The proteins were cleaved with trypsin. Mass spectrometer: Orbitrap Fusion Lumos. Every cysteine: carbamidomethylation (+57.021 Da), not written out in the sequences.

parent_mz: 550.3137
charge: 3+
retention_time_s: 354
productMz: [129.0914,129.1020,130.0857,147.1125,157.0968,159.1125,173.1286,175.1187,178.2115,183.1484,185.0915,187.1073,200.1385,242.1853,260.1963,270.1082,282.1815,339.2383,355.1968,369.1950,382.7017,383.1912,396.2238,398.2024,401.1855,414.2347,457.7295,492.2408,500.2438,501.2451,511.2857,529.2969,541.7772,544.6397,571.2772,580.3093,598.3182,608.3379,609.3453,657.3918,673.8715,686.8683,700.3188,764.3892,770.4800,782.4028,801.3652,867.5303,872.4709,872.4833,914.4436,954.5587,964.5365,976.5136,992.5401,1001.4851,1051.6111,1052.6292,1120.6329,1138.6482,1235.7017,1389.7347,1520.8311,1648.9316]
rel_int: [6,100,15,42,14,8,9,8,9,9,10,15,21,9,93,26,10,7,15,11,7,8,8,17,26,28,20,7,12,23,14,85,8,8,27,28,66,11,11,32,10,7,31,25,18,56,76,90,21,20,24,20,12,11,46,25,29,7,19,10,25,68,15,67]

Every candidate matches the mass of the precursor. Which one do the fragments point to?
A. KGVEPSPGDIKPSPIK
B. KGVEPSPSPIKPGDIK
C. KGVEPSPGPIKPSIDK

B, KGVEPSPSPIKPGDIK. A count of matched b and y ions gives 11 for A, 19 for B and 9 for C.

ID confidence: 0.99
Peak annotations: y1-H2O 129.1020 | y1-NH3 130.0857 | y1 147.1125 | internal-GV 157.0968 | internal-PS 185.0915 | y2-H2O 242.1853 | y2 260.1963 | internal-PGD 270.1082 | internal-PIK 339.2383 | b8-H2O 2+ 382.7017 | b8-NH3 2+ 383.1912 | b4-H2O 396.2238 | internal-KPGD 398.2024 | b4 414.2347 | b5 511.2857 | y5 529.2969 | precursor-NH3 3+ 544.6397 | b6-H2O 580.3093 | b6 598.3182 | internal-PIKPGD 608.3379 | b12 2+ 609.3453 | y6 657.3918 | y13-H2O 2+ 673.8715 | b8-H2O 764.3892 | y7 770.4800 | b8 782.4028 | y8 867.5303 | y9 954.5587 | b10 992.5401 | y10 1051.6111 | b11 1120.6329 | y11 1138.6482 | y12 1235.7017 | b14 1389.7347 | y15 1520.8311 | precursor 1648.9316